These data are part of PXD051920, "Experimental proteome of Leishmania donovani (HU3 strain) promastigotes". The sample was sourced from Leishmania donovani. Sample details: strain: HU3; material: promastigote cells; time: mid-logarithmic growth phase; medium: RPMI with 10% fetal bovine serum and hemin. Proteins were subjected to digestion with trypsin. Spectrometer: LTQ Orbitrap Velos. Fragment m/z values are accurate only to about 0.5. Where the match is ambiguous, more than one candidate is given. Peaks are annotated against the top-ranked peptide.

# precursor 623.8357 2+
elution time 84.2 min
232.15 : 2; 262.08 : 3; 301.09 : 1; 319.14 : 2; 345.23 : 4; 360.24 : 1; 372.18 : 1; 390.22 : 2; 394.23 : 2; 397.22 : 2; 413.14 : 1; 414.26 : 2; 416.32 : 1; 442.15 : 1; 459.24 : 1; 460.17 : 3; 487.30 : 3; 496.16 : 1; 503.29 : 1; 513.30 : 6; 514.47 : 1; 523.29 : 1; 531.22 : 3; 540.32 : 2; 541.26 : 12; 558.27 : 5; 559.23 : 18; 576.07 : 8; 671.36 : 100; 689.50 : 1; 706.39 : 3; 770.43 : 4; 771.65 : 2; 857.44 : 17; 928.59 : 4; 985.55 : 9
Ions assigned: y2 +GR = 232.15 | y3 +I = 345.23 | y5 +SA = 503.29 | y7 +PA = 671.36 | y8 +V = 770.43 | y9 +S = 857.44 | y10 +A = 928.59 | y11 +G = 985.55 | b2 +FN = 262.08 | y12-H2O^2+ = 541.26 | b5-NH3 = 460.17 | b6-H2O = 558.27 | b6-NH3 = 559.23
Proposed peptides:
* FNGASVPASAIGR	near certain
Molecular formula: C54H87N17O17
Error: +8.2 ppm
Explained intensity: 79%
From protein: Ribosomal protein L35Ae family protein (CGC20_21340, A0A3Q8II82)
Precursor neutral mass: 1245.657 Da
Order taken from the database: F1-N2, P7-A8, S9-A10, G12-R13